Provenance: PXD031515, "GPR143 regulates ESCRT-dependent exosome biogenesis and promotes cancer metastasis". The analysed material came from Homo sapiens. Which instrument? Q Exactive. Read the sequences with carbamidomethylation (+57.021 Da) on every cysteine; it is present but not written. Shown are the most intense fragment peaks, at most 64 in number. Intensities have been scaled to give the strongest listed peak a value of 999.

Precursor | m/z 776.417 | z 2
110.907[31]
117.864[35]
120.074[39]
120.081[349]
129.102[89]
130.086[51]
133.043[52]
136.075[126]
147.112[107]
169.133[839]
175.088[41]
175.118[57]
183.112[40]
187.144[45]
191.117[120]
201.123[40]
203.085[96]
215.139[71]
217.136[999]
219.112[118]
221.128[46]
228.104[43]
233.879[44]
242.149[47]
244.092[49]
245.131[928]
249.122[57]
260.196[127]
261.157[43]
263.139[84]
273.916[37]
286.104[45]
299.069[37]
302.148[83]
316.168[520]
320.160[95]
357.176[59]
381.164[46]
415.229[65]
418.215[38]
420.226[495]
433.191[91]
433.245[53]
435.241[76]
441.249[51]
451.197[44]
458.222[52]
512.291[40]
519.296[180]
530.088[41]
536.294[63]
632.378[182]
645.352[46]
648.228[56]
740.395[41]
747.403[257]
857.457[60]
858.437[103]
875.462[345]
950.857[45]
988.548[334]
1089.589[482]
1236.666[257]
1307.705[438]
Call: LMAFTLQDLVCLK 99%
PTMs: only the fixed ones
Molecular formula: C70H118N16O19S2
Calculated mass: 1550.8201 Da
Bond coverage: 11 of 12
Protein: DNA polymerase epsilon catalytic subunit A (POLE, Q07864)
Residues: 2211-2223
Taxon: Homo sapiens
Explained peaks: [(217.14, "a2"), (245.13, "b2"), (316.17, "b3"), (420.23, "y3"), (1089.59, "y9"), (1307.71, "y11"), (120.08, "immonium F"), (875.46, "y7"), (988.55, "y8"), (747.40, "y6"), (1236.67, "y10"), (632.38, "y5"), (519.30, "y4"), (260.20, "y2"), (191.12, "int(AF-28)"), (219.11, "int(AF)"), (147.11, "y1"), (858.44, "y7-17"), (203.09, "int(MA)"), (320.16, "int(AFT)"), (129.10, "y1-18"), (302.15, "int(AFT-18)"), (215.14, "int(TL)"), (536.29, "y9-18(2+)"), (857.46, "y7-18"), (357.18, "int(LQD)"), (249.12, "int(FT)"), (433.25, "int(AFTL)"), (458.22, "int(TLQD)"), (133.04, "immonium C(cam)"), (130.09, "y1-17"), (244.09, "int(QD)"), (242.15, "int(LQ)"), (645.35, "y11-18(2+)"), (221.13, "int(FT-28)"), (187.14, "int(TL-28)"), (451.20, "int(MAFT)"), (175.09, "int(MA-28)")]